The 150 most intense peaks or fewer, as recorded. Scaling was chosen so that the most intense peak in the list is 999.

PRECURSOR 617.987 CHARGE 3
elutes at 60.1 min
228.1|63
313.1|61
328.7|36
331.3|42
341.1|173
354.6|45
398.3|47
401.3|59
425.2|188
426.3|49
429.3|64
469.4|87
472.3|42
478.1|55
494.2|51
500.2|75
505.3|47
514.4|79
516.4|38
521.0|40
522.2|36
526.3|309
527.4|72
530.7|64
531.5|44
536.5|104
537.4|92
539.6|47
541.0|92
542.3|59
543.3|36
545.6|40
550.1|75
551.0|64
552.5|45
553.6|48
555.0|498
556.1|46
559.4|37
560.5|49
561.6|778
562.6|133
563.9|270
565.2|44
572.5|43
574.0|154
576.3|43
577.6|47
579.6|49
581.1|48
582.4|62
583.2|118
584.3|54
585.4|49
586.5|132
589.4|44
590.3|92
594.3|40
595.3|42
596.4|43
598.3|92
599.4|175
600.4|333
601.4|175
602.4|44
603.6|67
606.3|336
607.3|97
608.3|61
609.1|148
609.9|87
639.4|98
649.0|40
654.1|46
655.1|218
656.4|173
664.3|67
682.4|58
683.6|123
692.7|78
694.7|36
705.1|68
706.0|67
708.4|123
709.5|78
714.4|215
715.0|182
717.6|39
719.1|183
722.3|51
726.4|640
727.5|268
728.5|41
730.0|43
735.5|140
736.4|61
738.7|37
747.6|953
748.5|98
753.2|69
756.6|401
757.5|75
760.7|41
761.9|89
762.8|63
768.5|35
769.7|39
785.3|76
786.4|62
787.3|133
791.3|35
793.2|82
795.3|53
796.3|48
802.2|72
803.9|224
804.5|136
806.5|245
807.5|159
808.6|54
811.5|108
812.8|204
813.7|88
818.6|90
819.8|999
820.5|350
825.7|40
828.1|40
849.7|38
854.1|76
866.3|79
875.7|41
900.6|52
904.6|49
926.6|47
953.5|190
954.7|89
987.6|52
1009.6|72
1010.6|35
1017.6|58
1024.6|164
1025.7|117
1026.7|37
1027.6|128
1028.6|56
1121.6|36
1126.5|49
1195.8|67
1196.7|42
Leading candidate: GGILGADDINTVSLTYSR - very high
Mods: none; Matched intensity: 31%
Ions assigned:
425.2: y3
526.3: y4
639.4: y5
726.4: y6
756.6: y14^2+
812.8: y15^2+
228.1: b3
398.3: b5
469.4: b6
1027.6: b11
1126.5: b12
563.9: b12^2+
714.4: b15^2+
708.4: y6-H2O
683.6: y12-H2O^2+
719.1: y13-H2O^2+
747.6: y14-H2O^2+
555.0: b12-H2O^2+
598.3: b13-H2O^2+
655.1: b14-H2O^2+
426.3: y3 iso1
527.4: y4 iso1
727.5: y6 iso1
1028.6: b11 iso1

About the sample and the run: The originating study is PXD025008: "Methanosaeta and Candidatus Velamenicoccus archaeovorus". Sample conditions: run type: fraction series; organism: Methanosaeta and Candidatus Velamenicoccus archaeovorus (enrichment culture); material: cells; medium: methanogenic medium with limonene as carbon source; extract: 10 000 S pellet (10kS cells); fraction: gel slice 01. Enzymatic digestion was performed using trypsin. The instrument in this experiment was LTQ Orbitrap Velos; ions were fragmented by CID. MS2 resolution: low (0.5 m/z tolerance).